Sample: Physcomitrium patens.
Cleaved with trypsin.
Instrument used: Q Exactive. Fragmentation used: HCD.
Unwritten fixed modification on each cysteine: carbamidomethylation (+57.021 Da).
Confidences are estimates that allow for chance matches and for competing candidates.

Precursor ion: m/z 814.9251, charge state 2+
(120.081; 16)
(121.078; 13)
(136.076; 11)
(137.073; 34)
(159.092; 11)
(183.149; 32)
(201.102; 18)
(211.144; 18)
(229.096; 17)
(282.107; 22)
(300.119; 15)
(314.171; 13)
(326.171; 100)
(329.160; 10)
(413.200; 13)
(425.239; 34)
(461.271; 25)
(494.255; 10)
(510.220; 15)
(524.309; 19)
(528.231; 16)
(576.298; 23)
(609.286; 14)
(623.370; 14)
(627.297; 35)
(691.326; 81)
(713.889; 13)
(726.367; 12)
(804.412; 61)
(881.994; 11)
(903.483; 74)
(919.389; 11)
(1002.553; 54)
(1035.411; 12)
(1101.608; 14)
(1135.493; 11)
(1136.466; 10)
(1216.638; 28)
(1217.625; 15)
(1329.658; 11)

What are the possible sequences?
DSPLDVVVIN(deam)DTGGVK [confident]

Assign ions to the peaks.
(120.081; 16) [none]
(121.078; 13) [none]
(136.076; 11) [none]
(137.073; 34) [none]
(159.092; 11) [none]
(183.149; 32) [PL-CO internal]
(201.102; 18) [none]
(211.144; 18) [PL internal]
(229.096; 17) [none]
(282.107; 22) [b3-H2O]
(300.119; 15) [b3]
(314.171; 13) [DVV internal]
(326.171; 100) [PLD internal]
(329.160; 10) [none]
(413.200; 13) [b4]
(425.239; 34) [PLDV internal]
(461.271; 25) [y5]
(494.255; 10) [none]
(510.220; 15) [b5-H2O]
(524.309; 19) [PLDVV internal]
(528.231; 16) [b5]
(576.298; 23) [y6]
(609.286; 14) [b6-H2O]
(623.370; 14) [none]
(627.297; 35) [b6]
(691.326; 81) [y7]
(713.889; 13) [y14²⁺]
(726.367; 12) [b7]
(804.412; 61) [y8]
(881.994; 11) [none]
(903.483; 74) [y9]
(919.389; 11) [none]
(1002.553; 54) [y10]
(1035.411; 12) [none]
(1101.608; 14) [y11]
(1135.493; 11) [none]
(1136.466; 10) [none]
(1216.638; 28) [y12]
(1217.625; 15) [none]
(1329.658; 11) [none]

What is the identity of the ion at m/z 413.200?
m/z 413.200 represents b4, namely the first 4 residues (DSPL), charge 1+.